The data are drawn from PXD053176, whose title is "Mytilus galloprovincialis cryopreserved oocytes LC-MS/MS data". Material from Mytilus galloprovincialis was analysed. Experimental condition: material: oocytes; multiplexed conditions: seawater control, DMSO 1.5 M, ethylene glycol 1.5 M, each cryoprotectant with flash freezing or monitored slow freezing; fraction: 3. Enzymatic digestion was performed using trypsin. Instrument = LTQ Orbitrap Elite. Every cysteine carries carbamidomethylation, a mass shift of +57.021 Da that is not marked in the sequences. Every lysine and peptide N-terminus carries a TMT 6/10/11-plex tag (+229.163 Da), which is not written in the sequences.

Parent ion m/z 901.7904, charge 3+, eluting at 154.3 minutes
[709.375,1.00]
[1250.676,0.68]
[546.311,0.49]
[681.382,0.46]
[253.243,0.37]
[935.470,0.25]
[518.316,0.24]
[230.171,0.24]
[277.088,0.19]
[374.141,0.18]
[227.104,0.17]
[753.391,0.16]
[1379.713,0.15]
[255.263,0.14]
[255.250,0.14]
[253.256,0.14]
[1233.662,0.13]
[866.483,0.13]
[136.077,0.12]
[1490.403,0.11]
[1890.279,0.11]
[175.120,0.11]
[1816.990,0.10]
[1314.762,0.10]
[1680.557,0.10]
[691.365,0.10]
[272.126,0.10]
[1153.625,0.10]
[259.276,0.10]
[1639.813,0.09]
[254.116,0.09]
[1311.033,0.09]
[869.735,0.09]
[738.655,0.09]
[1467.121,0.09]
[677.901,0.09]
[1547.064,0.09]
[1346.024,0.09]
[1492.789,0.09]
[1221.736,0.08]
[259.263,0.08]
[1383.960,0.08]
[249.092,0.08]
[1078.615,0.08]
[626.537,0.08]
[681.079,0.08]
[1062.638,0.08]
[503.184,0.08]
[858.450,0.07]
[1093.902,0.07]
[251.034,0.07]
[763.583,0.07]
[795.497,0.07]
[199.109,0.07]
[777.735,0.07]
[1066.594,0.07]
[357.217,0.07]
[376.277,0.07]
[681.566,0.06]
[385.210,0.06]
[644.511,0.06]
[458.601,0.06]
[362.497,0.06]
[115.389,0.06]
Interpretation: GTGTYPEM(ox)EIEPSSLLSLSYQR, 0.90
Modifications: oxidation on M8
Elemental formula: C115[13C]4H188N27[15N]O41S
Calculated monoisotopic mass: 2702.3312 Da
Mass error: +6.7 ppm
Intensity explained: 54%
Cleavages seen: 10 of 21
Protein match: Vitellogenin (MGAL_10B083961, A0A8B6F3S5)
Residues: 1277-1298
Measured neutral mass: 2702.349 Da
Peak labels:
[709.375,1.00] <b5>
[1250.676,0.68] <y11>
[546.311,0.49] <b4>
[681.382,0.46] <a5>
[253.243,0.37] <none>
[935.470,0.25] <b7>
[518.316,0.24] <a4>
[230.171,0.24] <tag ion>
[277.088,0.19] <none>
[374.141,0.18] <int PEM(ox)>
[227.104,0.17] <none>
[753.391,0.16] <y6>
[1379.713,0.15] <y12>
[255.263,0.14] <none>
[255.250,0.14] <none>
[253.256,0.14] <none>
[1233.662,0.13] <y11-NH3>
[866.483,0.13] <y7>
[136.077,0.12] <imm(Y)>
[1490.403,0.11] <none>
[1890.279,0.11] <none>
[175.120,0.11] <y1>
[1816.990,0.10] <none>
[1314.762,0.10] <none>
[1680.557,0.10] <none>
[691.365,0.10] <b5-H2O>
[272.126,0.10] <int PSS>
[1153.625,0.10] <y10>
[259.276,0.10] <none>
[1639.813,0.09] <none>
[254.116,0.09] <int PSS-H2O>
[1311.033,0.09] <none>
[869.735,0.09] <none>
[738.655,0.09] <none>
[1467.121,0.09] <none>
[677.901,0.09] <none>
[1547.064,0.09] <none>
[1346.024,0.09] <none>
[1492.789,0.09] <none>
[1221.736,0.08] <none>
[259.263,0.08] <none>
[1383.960,0.08] <none>
[249.092,0.08] <none>
[1078.615,0.08] <none>
[626.537,0.08] <none>
[681.079,0.08] <none>
[1062.638,0.08] <none>
[503.184,0.08] <int PEM(ox)E>
[858.450,0.07] <none>
[1093.902,0.07] <none>
[251.034,0.07] <none>
[763.583,0.07] <none>
[795.497,0.07] <none>
[199.109,0.07] <none>
[777.735,0.07] <none>
[1066.594,0.07] <y9>
[357.217,0.07] <none>
[376.277,0.07] <none>
[681.566,0.06] <none>
[385.210,0.06] <int PSSL>
[644.511,0.06] <none>
[458.601,0.06] <none>
[362.497,0.06] <none>
[115.389,0.06] <none>